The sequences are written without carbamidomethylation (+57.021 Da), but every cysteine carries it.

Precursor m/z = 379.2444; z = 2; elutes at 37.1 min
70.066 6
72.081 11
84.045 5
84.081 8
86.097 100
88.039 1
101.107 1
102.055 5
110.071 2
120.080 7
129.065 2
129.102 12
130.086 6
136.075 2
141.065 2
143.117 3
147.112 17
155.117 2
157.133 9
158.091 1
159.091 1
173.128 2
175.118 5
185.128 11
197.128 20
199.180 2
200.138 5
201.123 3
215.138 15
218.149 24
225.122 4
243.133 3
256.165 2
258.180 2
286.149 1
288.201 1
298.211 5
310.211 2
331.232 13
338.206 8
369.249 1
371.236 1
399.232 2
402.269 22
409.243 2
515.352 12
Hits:
1. ELLALAK [0.95]
Elemental formula: C35H64N8O10
Monoisotopic mass: 756.4745 Da
Share of listed intensity explained: 79%
Bonds covered: 5 of 6
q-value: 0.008
Taxon: Phaeodactylum tricornutum
Observed mass: 756.474 Da
Residues the ladder does not order: E1-L2
Assigned peaks:
86.10: imm. L/I
218.15: y2
402.27: y4
147.11: y1
215.14: a2
331.23: y3
129.10: y1-18
515.35: y5
185.13: int. LA
157.13: int. LA-28
338.21: b3-18
84.08: imm. K-17
130.09: y1-17
298.21: int. LLA
84.05: imm. E-18
200.14: y2-18
102.06: a1
225.12: b2-18
243.13: b2
201.12: y2-17
256.17: int. ALA
258.18: y5^2
409.24: b4-18
369.25: int. LALA
101.11: imm. K

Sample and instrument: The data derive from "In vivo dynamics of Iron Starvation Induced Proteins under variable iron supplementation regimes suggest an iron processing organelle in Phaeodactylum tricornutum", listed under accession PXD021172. Organism(s): Phaeodactylum tricornutum. Sample details: material: cells. Protease for the digest: trypsin. Acquired on Q Exactive Plus.